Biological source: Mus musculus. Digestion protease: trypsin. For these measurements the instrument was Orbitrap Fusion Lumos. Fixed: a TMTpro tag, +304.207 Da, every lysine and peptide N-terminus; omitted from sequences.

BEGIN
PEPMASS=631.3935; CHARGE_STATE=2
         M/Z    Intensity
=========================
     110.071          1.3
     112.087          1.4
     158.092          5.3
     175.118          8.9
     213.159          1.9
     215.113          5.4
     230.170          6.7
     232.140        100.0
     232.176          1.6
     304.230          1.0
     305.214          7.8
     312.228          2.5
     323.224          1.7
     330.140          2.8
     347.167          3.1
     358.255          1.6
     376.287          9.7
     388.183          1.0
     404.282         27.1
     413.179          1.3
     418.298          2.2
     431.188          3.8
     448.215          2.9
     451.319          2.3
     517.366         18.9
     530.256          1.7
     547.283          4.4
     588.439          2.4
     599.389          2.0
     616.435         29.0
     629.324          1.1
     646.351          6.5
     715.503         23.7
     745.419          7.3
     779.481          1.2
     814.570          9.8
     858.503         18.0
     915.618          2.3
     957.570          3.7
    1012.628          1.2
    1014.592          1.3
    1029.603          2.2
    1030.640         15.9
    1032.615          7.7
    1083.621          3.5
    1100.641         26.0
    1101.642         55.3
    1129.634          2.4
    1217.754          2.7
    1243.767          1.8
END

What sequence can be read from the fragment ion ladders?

For precursor m/z 631.3935 and charge 2+: neutral mass 1260.772 Da.

With water plus a proton (19.018) as the starting point, the y ladder from the C-terminus reads:
y1 175.118: +156.100 = R
y2 232.140: +57.022 = G
y3 347.167: +115.027 = D
y4 448.215: +101.048 = T
y5 547.283: +99.068 = V
y6 646.351: +99.068 = V
y7 745.419: +99.068 = V
y8 858.503: +113.084 = L/I
Subtracting the last y ion from MH+: 403.28 = V with the terminal +304.21

b ions, from the N-terminus, starting at a proton (1.007):
b1 404.282: +403.275 = V with the terminal +304.21
b2 517.366: +113.084 = L/I
b3 616.435: +99.069 = V
b4 715.503: +99.068 = V
b5 814.570: +99.067 = V
b6 915.618: +101.048 = T
b7 1030.640: +115.022 = D
Remaining mass between the last b ion and MH+ - H2O: 213.13 = a mass that would fit G + R, or N + V

Match: VLVVVTDGR, calculated mass 1260.773 Da. The ladders do not distinguish L from I.

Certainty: 0.99
Ion assignments: 112.09 = Imm-R-NH3, 158.09 = y1-NH3, 175.12 = y1, 213.16 = internal LV, 215.11 = y2-NH3, 232.14 = y2, 305.21 = tag ion, 312.23 = internal LVV, 330.14 = y3-NH3, 347.17 = y3, 376.29 = a1, 404.28 = b1, 431.19 = y4-NH3, 448.22 = y4, 517.37 = b2, 530.26 = y5-NH3, 547.28 = y5, 588.44 = a3, 616.44 = b3, 629.32 = y6-NH3, 646.35 = y6, 715.50 = b4, 745.42 = y7, 814.57 = b5, 858.50 = y8, 915.62 = b6, 1012.63 = b7-H2O, 1030.64 = b7